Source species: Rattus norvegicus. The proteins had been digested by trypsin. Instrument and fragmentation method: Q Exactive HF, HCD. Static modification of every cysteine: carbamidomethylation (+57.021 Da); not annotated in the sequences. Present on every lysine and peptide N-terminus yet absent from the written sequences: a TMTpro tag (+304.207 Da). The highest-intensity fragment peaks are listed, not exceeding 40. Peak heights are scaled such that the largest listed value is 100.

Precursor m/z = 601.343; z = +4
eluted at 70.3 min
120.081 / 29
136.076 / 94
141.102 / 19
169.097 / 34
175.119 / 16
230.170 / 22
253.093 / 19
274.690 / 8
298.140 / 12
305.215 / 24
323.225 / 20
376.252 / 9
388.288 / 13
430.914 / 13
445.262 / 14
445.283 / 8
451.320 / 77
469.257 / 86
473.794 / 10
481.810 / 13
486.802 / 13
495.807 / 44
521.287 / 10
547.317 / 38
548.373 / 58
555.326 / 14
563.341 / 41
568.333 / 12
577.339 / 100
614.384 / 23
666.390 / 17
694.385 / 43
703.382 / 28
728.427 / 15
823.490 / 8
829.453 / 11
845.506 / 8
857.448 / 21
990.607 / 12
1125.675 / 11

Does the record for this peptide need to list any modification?
None to report.

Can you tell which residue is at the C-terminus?
Residue: lysine (K).

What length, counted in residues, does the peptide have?
15 residues.

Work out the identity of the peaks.
y1 +K 451.320; y2 +Y 614.384; y3 +N 728.427; b5++ 445.283; b6 +T 990.607; b6++ 495.807; b7++ +Y 577.339; b8+++ +H 430.914; b9++ +D 703.382; b9+++ 469.257; b11+++ +VG 521.287; b6-H2O++ 486.802; b7-H2O++ 568.333; b12-NH3++ 829.453; int(PA-CO) 141.102; int(PA) 169.097; int(HD) 253.093; Imm-F 120.081; Imm-Y 136.076; tag ion 305.215

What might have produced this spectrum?
RPAIFTYHDVGLNYK [99%]

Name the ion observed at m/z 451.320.
The peak at m/z 451.320 comes from y1, that is, the last residue (K), charge 1+.

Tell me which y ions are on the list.
y1, y2 and y3.

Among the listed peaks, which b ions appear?
b5, b6, b7, b8, b9 and b11.

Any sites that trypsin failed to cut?
Missed sites: 0.